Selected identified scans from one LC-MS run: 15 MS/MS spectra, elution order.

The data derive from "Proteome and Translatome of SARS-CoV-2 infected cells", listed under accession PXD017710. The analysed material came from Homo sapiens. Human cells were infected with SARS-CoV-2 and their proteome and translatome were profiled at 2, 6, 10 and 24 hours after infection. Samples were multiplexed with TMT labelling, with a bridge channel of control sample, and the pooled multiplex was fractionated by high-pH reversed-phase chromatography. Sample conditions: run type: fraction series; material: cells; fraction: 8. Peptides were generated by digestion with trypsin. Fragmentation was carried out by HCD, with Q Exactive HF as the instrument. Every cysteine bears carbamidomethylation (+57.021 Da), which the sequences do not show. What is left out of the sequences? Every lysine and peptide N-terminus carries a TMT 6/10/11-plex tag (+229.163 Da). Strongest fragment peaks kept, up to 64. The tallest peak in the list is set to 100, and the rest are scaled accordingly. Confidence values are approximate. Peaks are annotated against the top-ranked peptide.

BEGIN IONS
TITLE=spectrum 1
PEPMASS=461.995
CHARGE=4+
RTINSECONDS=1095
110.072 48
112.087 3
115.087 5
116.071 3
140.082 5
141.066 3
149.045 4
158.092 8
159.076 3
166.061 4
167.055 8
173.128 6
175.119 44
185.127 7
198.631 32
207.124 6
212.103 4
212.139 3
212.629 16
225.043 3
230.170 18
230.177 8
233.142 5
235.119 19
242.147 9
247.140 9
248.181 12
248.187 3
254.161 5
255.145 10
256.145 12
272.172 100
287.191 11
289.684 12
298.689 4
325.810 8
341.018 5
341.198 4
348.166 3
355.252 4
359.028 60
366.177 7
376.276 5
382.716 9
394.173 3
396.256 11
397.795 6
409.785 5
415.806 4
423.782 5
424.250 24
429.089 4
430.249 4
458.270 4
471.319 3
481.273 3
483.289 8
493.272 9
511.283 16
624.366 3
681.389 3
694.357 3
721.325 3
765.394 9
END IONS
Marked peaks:
y1+ +R: 175.119
y2+ +P: 272.172
b1+ +G: 287.191
b2+ +H: 424.250
b2++: 212.629
b3+ +S: 511.283
b3++: 256.145
b4+ +L: 624.366
b5+ +G: 681.389
b5++: 341.198
y1-NH3+: 158.092
y2-H2O+: 254.161
y2-NH3+: 255.145
b3-H2O+: 493.272
b3-H2O++: 247.140
b6-H2O++: 382.716
a2+: 396.256
a3+: 483.289
internal-GT-H2O: 141.066
internal-GT: 159.076
internal-PH-CO: 207.124
internal-NP: 212.103
internal-PH: 235.119
internal-HLD: 366.177
imm. H: 110.072
imm. R-NH3: 112.087
tag ion: 230.170
Matches: {"GHSLGTASGNPHLDPR": 0.90}
Matched intensity: 60% | Source protein: Deubiquitinating protein VCPIP1 (VCPIP1, Q96JH7) | Protein's organism: Homo sapiens

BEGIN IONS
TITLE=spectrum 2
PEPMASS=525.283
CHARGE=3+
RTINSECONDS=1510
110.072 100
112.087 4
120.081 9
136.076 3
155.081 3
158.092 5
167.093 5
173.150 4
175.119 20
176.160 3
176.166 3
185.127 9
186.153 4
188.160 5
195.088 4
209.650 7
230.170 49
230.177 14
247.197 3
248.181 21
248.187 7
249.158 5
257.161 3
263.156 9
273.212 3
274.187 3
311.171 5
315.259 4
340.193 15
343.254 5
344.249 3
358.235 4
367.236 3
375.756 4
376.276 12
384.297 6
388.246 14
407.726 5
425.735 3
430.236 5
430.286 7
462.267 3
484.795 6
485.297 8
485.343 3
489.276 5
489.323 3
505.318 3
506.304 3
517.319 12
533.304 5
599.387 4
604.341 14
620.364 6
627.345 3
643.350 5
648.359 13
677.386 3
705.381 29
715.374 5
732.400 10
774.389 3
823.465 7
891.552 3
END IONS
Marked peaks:
y1+ +R: 175.119
y2+ +V: 274.187
y5+ +TGT: 533.304
y6+ +A: 604.341
y7+ +Q: 732.400
b1+ +L: 343.254
b2+ +S: 430.286
b3+ +S: 517.319
b4+ +M: 648.359
b5+ +G: 705.381
y1-NH3+: 158.092
y2-NH3+: 257.161
y7-NH3+: 715.374
a1+: 315.259
a3+: 489.323
a4+: 620.364
a5+: 677.386
internal-GH-CO: 167.093
internal-GH: 195.088
imm. H: 110.072
imm. R-NH3: 112.087
tag ion: 230.170
Matches: {"LSSMGHQATGTVR": 0.99}
Matched intensity: 56%

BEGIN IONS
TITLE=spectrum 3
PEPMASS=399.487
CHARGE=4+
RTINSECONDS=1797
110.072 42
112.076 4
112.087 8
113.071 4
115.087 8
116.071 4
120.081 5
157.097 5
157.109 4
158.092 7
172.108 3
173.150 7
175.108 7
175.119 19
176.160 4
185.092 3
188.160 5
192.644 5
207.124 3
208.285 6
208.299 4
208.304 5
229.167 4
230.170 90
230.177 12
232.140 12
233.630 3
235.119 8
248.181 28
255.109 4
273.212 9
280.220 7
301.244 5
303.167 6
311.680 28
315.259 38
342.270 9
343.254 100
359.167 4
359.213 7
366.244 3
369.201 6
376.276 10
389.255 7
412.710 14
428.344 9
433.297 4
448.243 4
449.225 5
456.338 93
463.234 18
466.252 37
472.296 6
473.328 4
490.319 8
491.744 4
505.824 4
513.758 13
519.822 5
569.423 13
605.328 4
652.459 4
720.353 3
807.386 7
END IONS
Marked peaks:
y1+ +R: 175.119
y2+ +G: 232.140
y3+ +H: 369.201
y4+ +P: 466.252
y4++: 233.630
y5++ +R: 311.680
y7++ +SD: 412.710
y8++ +T: 463.234
y9++ +T: 513.758
b1+ +I: 343.254
b2+ +L: 456.338
b3+ +I: 569.423
y1-H2O+: 157.109
y1-NH3+: 158.092
y4-H2O+: 448.243
y4-NH3+: 449.225
y5-NH3+: 605.328
y5-NH3++: 303.167
y6-NH3+: 720.353
y7-NH3+: 807.386
b4-H2O+: 652.459
a1+: 315.259
a2+: 428.344
internal-PH-CO: 207.124
internal-PH: 235.119
internal-SDR: 359.167
imm. H: 110.072
imm. R-NH3: 112.087
tag ion: 230.170
Matches: {"ILITTSDRPHGR": 0.99}
Matched intensity: 73% | Source protein: Ribosome production factor 1 (RPF1, Q9H9Y2) | Protein's organism: Homo sapiens

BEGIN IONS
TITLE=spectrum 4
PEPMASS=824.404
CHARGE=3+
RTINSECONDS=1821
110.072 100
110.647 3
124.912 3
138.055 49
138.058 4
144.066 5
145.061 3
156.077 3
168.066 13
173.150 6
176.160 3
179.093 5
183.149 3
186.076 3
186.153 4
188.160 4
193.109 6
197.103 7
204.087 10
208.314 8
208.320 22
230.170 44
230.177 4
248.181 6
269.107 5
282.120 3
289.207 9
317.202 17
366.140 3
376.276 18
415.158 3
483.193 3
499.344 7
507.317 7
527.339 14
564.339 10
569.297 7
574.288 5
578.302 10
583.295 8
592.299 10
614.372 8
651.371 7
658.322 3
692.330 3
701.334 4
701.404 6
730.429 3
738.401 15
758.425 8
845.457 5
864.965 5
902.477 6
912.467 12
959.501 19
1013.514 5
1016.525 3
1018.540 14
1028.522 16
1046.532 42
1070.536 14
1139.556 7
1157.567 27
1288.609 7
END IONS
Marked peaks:
y1+ +K: 376.276
y2+ +M: 507.317
y3+ +G: 564.339
y4+ +S: 651.371
y5+ +S: 738.401
y7+ +SS: 912.467
y8+ +T: 1013.514
y9+ +G: 1070.536
y10+ +S: 1157.567
y11+ +M: 1288.609
b1+ +S: 317.202
b3+ +PI: 527.339
b4+ +S: 614.372
b5+ +S: 701.404
b6+ +G: 758.425
b7+ +S: 845.457
b8+ +G: 902.477
b9+ +G: 959.501
b10+ +S: 1046.532
b11++ +H: 592.299
b13++ +MS: 701.334
y10-H2O+: 1139.556
b10-H2O+: 1028.522
b11-H2O++: 583.295
b13-H2O++: 692.330
a1+: 289.207
a3+: 499.344
a6+: 730.429
a10+: 1018.540
internal-SG: 145.061
internal-HM: 269.107
internal-GSH: 282.120
imm. H: 110.072
tag ion: 230.170
Matches: {"SPISSGSGGSHMSGTSSSSGMK": 0.99}
Matched intensity: 70% | Source protein: Mediator of RNA polymerase II transcription subunit 1 (MED1, Q15648) | Protein's organism: Homo sapiens

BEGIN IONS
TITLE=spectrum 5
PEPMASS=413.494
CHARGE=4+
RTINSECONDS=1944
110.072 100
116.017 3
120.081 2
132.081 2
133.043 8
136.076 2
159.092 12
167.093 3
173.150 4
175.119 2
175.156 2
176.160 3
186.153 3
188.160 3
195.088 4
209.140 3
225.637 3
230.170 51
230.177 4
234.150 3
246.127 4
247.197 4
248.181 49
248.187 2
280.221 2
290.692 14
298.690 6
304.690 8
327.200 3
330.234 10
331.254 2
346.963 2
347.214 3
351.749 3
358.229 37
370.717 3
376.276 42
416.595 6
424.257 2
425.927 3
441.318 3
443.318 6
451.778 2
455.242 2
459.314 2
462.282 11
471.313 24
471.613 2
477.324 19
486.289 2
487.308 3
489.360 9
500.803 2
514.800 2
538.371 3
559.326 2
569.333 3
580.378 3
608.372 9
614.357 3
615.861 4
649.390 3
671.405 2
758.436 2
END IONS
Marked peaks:
y1+ +K: 376.276
y2+ +T: 477.324
y4+ +GH: 671.405
y5+ +S: 758.436
b1+ +Q: 358.229
b2+ +I: 471.313
b3+ +H: 608.372
b3++: 304.690
y2-H2O+: 459.314
y3-H2O++: 298.690
y4-H2O++: 327.200
y5-H2O++: 370.717
a1+: 330.234
a2+: 443.318
a3+: 580.378
internal-GH-CO: 167.093
internal-GH: 195.088
imm. H: 110.072
imm. W: 159.092
tag ion: 230.170
Matches: {"QIHVWSGHTK": 0.99}
Matched intensity: 64% | Source protein: Pre-mRNA-processing factor 17 (CDC40, O60508) | Protein's organism: Homo sapiens

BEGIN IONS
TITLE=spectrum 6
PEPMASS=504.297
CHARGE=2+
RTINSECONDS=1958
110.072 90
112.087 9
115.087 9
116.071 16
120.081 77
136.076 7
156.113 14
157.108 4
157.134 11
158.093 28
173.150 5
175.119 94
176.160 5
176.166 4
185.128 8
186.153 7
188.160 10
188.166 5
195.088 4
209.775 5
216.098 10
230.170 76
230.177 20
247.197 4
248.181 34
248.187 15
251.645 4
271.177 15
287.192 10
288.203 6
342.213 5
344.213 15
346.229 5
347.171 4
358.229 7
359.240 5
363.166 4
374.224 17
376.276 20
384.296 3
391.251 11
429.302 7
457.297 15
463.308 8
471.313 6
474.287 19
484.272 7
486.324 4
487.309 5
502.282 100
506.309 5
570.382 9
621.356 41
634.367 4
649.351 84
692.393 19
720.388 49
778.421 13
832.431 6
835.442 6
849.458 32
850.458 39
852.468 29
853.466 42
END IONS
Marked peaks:
y1+ +R: 175.119
y2+ +I: 288.203
y3+ +A: 359.240
y4+ +F: 506.309
y5+ +Q: 634.367
b1+ +G: 287.192
b2+ +S: 374.224
b3+ +Q: 502.282
b4+ +F: 649.351
b5+ +A: 720.388
y1-H2O+: 157.108
y1-NH3+: 158.093
y2-NH3+: 271.177
y3-NH3+: 342.213
b3-H2O+: 484.272
a2+: 346.229
a3+: 474.287
a4+: 621.356
a5+: 692.393
internal-AI-CO: 157.134
internal-AI: 185.128
internal-SQ: 216.098
internal-QFA: 347.171
internal-SQF: 363.166
imm. R-NH3: 112.087
imm. F: 120.081
tag ion: 230.170
Matches: {"GSQFAIR": 0.99}
Matched intensity: 57% | Source protein: Mitochondrial import receptor subunit TOM7 homolog (TOMM7, Q9P0U1) | Protein's organism: Homo sapiens

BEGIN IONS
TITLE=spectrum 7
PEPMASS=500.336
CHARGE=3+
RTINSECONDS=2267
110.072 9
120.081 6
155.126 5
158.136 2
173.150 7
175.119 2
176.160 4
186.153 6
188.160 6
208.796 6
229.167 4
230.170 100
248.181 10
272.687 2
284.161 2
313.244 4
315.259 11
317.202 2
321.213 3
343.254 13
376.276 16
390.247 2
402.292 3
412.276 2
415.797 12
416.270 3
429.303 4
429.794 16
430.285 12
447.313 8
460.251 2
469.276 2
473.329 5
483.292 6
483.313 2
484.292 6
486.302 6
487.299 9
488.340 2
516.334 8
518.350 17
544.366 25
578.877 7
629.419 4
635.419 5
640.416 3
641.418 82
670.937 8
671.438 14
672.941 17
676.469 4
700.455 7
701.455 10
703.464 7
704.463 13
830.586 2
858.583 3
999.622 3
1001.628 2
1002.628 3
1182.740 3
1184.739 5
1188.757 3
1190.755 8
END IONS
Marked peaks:
y1+ +K: 376.276
y2+ +A: 447.313
y3+ +P: 544.366
y3++: 272.687
y4+ +P: 641.418
y4++: 321.213
y7++ +SAK: 578.877
b1+ +L: 343.254
b2+ +S: 430.285
b4+ +AK: 858.583
b4++: 429.794
y2-H2O+: 429.303
b2-H2O+: 412.276
b3-H2O+: 483.313
a1+: 315.259
a2+: 402.292
a3+: 473.329
a4+: 830.586
internal-SAK: 516.334
tag ion: 230.170
Matches: {"LSAKPPAK": 0.99}
Matched intensity: 55% | Source protein: Non-histone chromosomal protein HMG-14 (HMGN1, P05114) | Protein's organism: Homo sapiens

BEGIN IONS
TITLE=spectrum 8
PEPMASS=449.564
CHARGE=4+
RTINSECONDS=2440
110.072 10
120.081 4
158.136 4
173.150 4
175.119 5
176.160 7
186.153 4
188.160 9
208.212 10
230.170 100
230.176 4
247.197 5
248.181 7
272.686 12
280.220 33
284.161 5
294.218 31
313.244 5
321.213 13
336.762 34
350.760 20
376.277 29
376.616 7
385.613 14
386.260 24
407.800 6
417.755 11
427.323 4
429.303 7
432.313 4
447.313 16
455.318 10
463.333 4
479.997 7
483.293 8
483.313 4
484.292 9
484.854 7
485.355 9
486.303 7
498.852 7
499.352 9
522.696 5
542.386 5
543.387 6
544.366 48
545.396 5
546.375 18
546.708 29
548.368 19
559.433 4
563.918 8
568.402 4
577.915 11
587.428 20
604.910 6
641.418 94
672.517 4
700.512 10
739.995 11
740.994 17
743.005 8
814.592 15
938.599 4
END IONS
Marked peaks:
y1+ +K: 376.277
y2+ +A: 447.313
y3+ +P: 544.366
y3++: 272.686
y4+ +P: 641.418
y4++: 321.213
y6++ +PK: 548.368
y7++ +L: 604.910
b1+ +K: 587.428
b1++: 294.218
b2+ +L: 700.512
b2++: 350.760
b4++ +PK: 577.915
b4+++: 385.613
y2-H2O+: 429.303
a1+: 559.433
a2+: 672.517
internal-LPK: 568.402
tag ion: 230.170
Matches: {"KLPKPPAK": 0.99}
Matched intensity: 52% | Source protein: Signal-transducing adaptor protein 2 (STAP2, Q9UGK3) | Protein's organism: Homo sapiens

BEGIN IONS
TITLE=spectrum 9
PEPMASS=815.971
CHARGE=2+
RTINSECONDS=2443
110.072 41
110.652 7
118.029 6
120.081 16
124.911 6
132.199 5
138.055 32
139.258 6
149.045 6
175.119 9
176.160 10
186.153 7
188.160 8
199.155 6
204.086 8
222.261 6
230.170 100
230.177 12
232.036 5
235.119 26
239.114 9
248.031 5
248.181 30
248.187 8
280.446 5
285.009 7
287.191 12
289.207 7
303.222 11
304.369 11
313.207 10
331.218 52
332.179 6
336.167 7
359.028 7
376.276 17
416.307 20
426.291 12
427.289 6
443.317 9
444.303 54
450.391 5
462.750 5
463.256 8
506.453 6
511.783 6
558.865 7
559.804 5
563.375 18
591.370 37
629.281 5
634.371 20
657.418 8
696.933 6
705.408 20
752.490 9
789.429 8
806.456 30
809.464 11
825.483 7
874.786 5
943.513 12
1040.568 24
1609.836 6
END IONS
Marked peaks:
y1+ +K: 376.276
y4+ +GSN: 634.371
y5+ +A: 705.408
y6+ +T: 806.456
y7+ +H: 943.513
y8+ +P: 1040.568
b1+ +T: 331.218
b2+ +I: 444.303
b3+ +F: 591.370
b5+ +PH: 825.483
y6-NH3+: 789.429
y7-H2O++: 463.256
y8-H2O++: 511.783
b2-H2O+: 426.291
a1+: 303.222
a2+: 416.307
a3+: 563.375
internal-PH: 235.119
internal-HT: 239.114
internal-PHT: 336.167
imm. H: 110.072
imm. F: 120.081
tag ion: 230.170
Matches: {"TIFPHTAGSNK": 0.99}
Matched intensity: 62% | Source protein: BAR/IMD domain-containing adapter protein 2-like 1 (BAIAP2L1, Q9UHR4) | Protein's organism: Homo sapiens

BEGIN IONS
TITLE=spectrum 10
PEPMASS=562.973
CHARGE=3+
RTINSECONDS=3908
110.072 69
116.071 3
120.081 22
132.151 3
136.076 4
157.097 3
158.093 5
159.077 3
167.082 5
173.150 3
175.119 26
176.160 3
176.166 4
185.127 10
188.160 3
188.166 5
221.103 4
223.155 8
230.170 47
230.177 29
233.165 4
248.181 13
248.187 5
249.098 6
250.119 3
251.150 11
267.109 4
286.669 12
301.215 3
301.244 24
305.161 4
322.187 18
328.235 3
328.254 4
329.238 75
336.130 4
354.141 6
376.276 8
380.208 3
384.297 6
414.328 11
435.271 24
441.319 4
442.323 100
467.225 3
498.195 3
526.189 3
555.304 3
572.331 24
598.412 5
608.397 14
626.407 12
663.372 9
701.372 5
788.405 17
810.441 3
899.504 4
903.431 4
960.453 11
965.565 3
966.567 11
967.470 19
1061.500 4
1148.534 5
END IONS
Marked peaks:
y1+ +R: 175.119
y2+ +F: 322.187
y3+ +L: 435.271
y4+ +H: 572.331
y4++: 286.669
y5+ +E: 701.372
y6+ +S: 788.405
y7+ +D: 903.431
y8+ +G: 960.453
y9+ +T: 1061.500
y10+ +S: 1148.534
b1+ +V: 329.238
b2+ +I: 442.323
b4+ +PS: 626.407
b7+ +TGD: 899.504
y1-NH3+: 158.093
y2-NH3+: 305.161
y4-NH3+: 555.304
b4-H2O+: 608.397
a1+: 301.244
a2+: 414.328
a4+: 598.412
internal-TG: 159.077
internal-HL-CO: 223.155
internal-EH-H2O: 249.098
internal-HL: 251.150
internal-EH: 267.109
internal-SEH-H2O: 336.130
internal-SEH: 354.141
internal-SEHL: 467.225
imm. H: 110.072
imm. F: 120.081
tag ion: 230.170
Matches: {"VIPSTGDSEHLFR": 0.99}
Matched intensity: 76% | Source protein: Cadherin-related family member 2 (CDHR2, Q9BYE9) | Protein's organism: Homo sapiens

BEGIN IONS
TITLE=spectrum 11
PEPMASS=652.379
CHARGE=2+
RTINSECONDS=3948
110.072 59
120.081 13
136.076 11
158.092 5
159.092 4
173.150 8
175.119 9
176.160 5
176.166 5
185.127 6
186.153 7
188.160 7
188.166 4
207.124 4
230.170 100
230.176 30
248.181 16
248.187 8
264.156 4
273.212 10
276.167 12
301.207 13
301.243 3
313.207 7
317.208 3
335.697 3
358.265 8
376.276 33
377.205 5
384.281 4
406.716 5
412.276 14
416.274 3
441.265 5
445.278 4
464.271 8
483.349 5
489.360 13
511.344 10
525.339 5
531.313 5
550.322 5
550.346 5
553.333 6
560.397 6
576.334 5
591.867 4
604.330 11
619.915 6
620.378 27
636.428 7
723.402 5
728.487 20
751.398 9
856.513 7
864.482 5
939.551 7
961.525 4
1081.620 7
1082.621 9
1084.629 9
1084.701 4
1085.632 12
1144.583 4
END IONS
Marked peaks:
y1+ +K: 376.276
y2+ +L: 489.360
y3+ +F: 636.428
y5+ +GY: 856.513
b1+ +A: 301.207
y1-H2O+: 358.265
y6-CH4SO+: 939.551
b3-CH4SO+: 441.265
b4-CH4SO+: 604.330
b5-CH4SO+: 751.398
b6-CH4SO+: 864.482
a1+: 273.212
p-CH4SO++: 620.378
imm. F: 120.081
imm. Y: 136.076
tag ion: 230.170
Matches: {"AM(+15.99)GYFLK": 0.98}
Matched intensity: 42% | Source protein: Lipopolysaccharide-responsive and beige-like anchor protein (LRBA, P50851) | Protein's organism: Homo sapiens

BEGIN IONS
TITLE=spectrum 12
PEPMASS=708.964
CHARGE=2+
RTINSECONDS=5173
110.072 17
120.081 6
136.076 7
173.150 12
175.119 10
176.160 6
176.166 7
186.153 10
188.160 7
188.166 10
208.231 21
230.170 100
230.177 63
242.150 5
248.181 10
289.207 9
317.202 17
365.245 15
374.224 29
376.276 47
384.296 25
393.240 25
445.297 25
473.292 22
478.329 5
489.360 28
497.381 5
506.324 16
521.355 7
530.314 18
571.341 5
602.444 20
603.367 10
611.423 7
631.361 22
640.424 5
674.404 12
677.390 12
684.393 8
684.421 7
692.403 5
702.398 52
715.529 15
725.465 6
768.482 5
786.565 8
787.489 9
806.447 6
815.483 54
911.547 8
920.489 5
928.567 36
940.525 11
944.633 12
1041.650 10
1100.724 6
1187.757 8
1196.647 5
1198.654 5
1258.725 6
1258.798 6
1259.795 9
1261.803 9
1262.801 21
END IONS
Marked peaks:
y1+ +K: 376.276
y2+ +L: 489.360
y3+ +L: 602.444
y4+ +L: 715.529
y5+ +A: 786.565
y7+ +GT: 944.633
y9+ +GV: 1100.724
b1+ +S: 317.202
b2+ +G: 374.224
b3+ +V: 473.292
b4+ +G: 530.314
b5+ +T: 631.361
b6+ +A: 702.398
b7+ +L: 815.483
b8+ +L: 928.567
b9+ +L: 1041.650
b6-H2O+: 684.393
a1+: 289.207
a3+: 445.297
a5+: 603.367
a6+: 674.404
a7+: 787.489
tag ion: 230.170
Matches: {"SGVGTALLLK": 0.99}
Matched intensity: 56% | Source protein: Transferrin receptor protein 1 (TFRC, P02786) | Protein's organism: Homo sapiens

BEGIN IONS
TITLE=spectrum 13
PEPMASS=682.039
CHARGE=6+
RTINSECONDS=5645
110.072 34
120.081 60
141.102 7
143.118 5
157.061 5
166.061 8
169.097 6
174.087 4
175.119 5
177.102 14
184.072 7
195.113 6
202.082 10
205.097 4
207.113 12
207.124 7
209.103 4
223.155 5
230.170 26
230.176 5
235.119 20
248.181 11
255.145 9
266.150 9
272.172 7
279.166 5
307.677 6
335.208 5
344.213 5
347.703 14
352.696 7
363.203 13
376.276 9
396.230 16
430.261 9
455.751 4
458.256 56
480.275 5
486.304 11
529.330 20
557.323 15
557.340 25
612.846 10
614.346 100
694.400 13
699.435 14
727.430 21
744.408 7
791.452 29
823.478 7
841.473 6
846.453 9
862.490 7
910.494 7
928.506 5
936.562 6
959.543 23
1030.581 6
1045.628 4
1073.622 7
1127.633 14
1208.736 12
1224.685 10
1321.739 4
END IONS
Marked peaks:
y1+ +R: 175.119
y2+ +P: 272.172
y4+ +TL: 486.304
y5+ +A: 557.340
y6+ +H: 694.400
y6++: 347.703
y7+ +P: 791.452
y7++: 396.230
y8+ +A: 862.490
y9+ +P: 959.543
y9++: 480.275
y10+ +A: 1030.581
y11+ +P: 1127.633
y12+ +P: 1224.685
y12++: 612.846
y13+ +P: 1321.739
b2+ +GG: 344.213
b3+ +N: 458.256
b4+ +V: 557.323
b5+ +G: 614.346
b6+ +I: 727.430
b7+ +N: 841.473
b8+ +S: 928.506
b23+++: 846.453
y2-NH3+: 255.145
b8-H2O+: 910.494
a3+: 430.261
a4+: 529.330
a6+: 699.435
internal-PA-CO: 141.102
internal-PA: 169.097
internal-NS-CO: 174.087
internal-FG-CO: 177.102
internal-NS-H2O: 184.072
internal-PP: 195.113
internal-NS: 202.082
internal-FG: 205.097
internal-PH-CO: 207.124
internal-HA: 209.103
internal-PH: 235.119
internal-PPA: 266.150
internal-PPPA: 363.203
imm. H: 110.072
imm. F: 120.081
tag ion: 230.170
Matches: {"GGNVGINSFGFGGSNVHIILRPNTQPPPAPAPHATLPR": 0.99}
Matched intensity: 85% | Source protein: Fatty acid synthase (FASN, P49327) | Protein's organism: Homo sapiens

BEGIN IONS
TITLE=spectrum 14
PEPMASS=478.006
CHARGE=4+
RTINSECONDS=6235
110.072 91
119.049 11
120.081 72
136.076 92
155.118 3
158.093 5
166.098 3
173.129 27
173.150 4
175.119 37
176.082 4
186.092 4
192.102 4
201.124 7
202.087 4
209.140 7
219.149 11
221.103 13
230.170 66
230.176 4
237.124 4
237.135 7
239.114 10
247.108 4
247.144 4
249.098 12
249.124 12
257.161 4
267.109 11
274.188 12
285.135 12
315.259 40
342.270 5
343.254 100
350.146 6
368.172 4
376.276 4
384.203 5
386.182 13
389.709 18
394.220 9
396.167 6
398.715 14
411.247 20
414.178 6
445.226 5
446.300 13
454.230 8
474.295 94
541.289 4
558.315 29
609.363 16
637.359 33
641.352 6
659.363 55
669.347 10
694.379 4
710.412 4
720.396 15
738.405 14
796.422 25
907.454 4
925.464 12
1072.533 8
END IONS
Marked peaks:
y1+ +R: 175.119
y2+ +V: 274.188
y3+ +H: 411.247
y4+ +F: 558.315
y5+ +T: 659.363
y6+ +H: 796.422
y6++: 398.715
y7+ +E: 925.464
y8+ +F: 1072.533
b1+ +I: 343.254
b2+ +M: 474.295
b3+ +Y: 637.359
b4+ +T: 738.405
y1-NH3+: 158.093
y2-NH3+: 257.161
y3-NH3+: 394.220
y4-NH3+: 541.289
y5-H2O+: 641.352
y6-H2O++: 389.709
y7-H2O+: 907.454
y7-H2O++: 454.230
b4-H2O+: 720.396
a1+: 315.259
a2+: 446.300
a3+: 609.363
a4+: 710.412
internal-TV-CO: 173.129
internal-TV: 201.124
internal-HV-CO: 209.140
internal-VF-CO: 219.149
internal-HT-H2O: 221.103
internal-HV: 237.135
internal-HT: 239.114
internal-VF: 247.144
internal-EH-H2O: 249.098
internal-TF: 249.124
internal-EH: 267.109
internal-FH: 285.135
internal-HTF-H2O: 368.172
internal-FHV: 384.203
internal-HTF: 386.182
internal-FEH-H2O: 396.167
internal-FEH: 414.178
imm. H: 110.072
imm. F: 120.081
imm. Y: 136.076
tag ion: 230.170
Matches: {"IMYTVFEHTFHVR": 0.99}
Matched intensity: 93% | Source protein: Glycine--tRNA ligase (GARS1, P41250) | Protein's organism: Homo sapiens

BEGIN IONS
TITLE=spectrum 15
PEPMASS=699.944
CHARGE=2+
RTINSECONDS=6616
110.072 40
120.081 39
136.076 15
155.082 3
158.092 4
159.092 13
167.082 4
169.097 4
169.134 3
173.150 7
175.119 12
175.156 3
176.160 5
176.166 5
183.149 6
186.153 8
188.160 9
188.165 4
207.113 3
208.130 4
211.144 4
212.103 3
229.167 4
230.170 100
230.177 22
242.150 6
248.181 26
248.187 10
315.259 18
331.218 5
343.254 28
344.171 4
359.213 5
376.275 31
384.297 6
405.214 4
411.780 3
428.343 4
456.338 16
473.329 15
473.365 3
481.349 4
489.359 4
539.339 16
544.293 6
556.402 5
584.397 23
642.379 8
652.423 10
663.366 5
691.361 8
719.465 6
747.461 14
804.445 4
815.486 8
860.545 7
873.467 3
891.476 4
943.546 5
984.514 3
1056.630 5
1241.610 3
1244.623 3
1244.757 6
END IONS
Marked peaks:
y1+ +K: 376.275
y2+ +Y: 539.339
y3+ +L: 652.423
y4+ +Y: 815.486
y5+ +Q: 943.546
y6+ +L: 1056.630
b1+ +L: 343.254
b2+ +L: 456.338
b3+ +Q: 584.397
b4+ +Y: 747.461
b5+ +L: 860.545
a1+: 315.259
a2+: 428.343
a3+: 556.402
a4+: 719.465
internal-LQY: 405.214
imm. Y: 136.076
tag ion: 230.170
Matches: {"LLQYLYK": 0.99}
Matched intensity: 47% | Source protein: Heat shock 70 kDa protein 13 (HSPA13, P48723) | Protein's organism: Homo sapiens